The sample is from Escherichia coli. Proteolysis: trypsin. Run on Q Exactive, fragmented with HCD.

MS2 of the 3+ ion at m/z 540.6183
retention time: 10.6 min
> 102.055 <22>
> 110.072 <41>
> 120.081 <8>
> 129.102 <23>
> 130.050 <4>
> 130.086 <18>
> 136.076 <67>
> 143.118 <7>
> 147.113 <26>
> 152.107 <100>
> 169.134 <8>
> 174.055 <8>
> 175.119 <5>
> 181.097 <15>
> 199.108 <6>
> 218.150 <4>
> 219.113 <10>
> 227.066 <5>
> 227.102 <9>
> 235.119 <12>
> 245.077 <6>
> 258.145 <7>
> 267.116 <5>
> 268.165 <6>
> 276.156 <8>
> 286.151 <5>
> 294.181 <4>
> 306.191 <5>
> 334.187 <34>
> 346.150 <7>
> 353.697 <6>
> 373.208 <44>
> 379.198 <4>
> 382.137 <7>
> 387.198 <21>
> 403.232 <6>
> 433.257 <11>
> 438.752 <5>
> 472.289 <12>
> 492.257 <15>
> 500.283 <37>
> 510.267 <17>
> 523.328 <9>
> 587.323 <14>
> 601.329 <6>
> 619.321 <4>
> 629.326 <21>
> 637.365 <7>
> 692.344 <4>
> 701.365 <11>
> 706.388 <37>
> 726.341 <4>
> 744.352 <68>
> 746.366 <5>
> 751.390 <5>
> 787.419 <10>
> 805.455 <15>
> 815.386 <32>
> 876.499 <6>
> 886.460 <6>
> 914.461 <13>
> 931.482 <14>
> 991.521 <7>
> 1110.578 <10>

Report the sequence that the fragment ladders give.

The precursor is at m/z 540.6183, its charge is 3+, and its neutral mass is 1618.833 Da.

Stepping through the y ions from the C-terminus, beginning from water plus a proton (19.018):
y1 147.113: +128.095 = K
y2 276.156: +129.043 = E
y3 373.208: +97.052 = P
y4 510.267: +137.059 = H
y ion 706.388: +196.121 = maybe P + V; order not shown
y ion 805.455: +99.067 = V
y ion 876.499: +71.044 = A
y ion 991.521: +115.022 = D
Remaining mass between the last y ion and MH+: 628.32 = a gap, not read here

b ions: N-terminus first, starting mass one proton (1.007):
b2 286.151: +285.144 = maybe E + R, or V + W; order not shown
b3 387.198: +101.047 = T
b4 500.283: +113.085 = L/I
b5 629.326: +129.043 = E
b6 744.352: +115.026 = D
b7 815.386: +71.034 = A
b8 914.461: +99.075 = V
b ion 1110.578: +196.117 = maybe P + V; order not shown

Reading, N- to C-terminus: {285.144}TLEDAV{196.117}HPEK (unresolved stretches are given as masses). Read L as L or I.

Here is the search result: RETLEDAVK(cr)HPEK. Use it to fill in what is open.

Gap 285.144 -> RE (285.144)
Gap 196.117 -> K(cr) (196.121)
Peptide mass: 1618.831 Da (calculated).

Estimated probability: 0.99
Fragment assignments: 147.11 = y1; 276.16 = y2; 373.21 = y3; 510.27 = y4; 706.39 = y5; 353.70 = y5^2; 805.46 = y6; 403.23 = y6^2; 876.50 = y7; 438.75 = y7^2; 991.52 = y8; 286.15 = b2; 387.20 = b3; 500.28 = b4; 629.33 = b5; 744.35 = b6; 815.39 = b7; 914.46 = b8; 1110.58 = b9; 129.10 = y1-H2O; 130.09 = y1-NH3; 258.15 = y2-H2O; 492.26 = y4-H2O; 726.34 = b6-H2O; 472.29 = a4; 601.33 = a5; 886.46 = a8; 199.11 = PE-CO internal; 227.07 = ED-H2O internal; 227.10 = PE internal; 235.12 = HP internal; 245.08 = ED internal; 306.19 = K(cr)H-CO internal; 334.19 = K(cr)H internal; 433.26 = VK(cr)H internal; 102.06 = immonium E; 110.07 = immonium H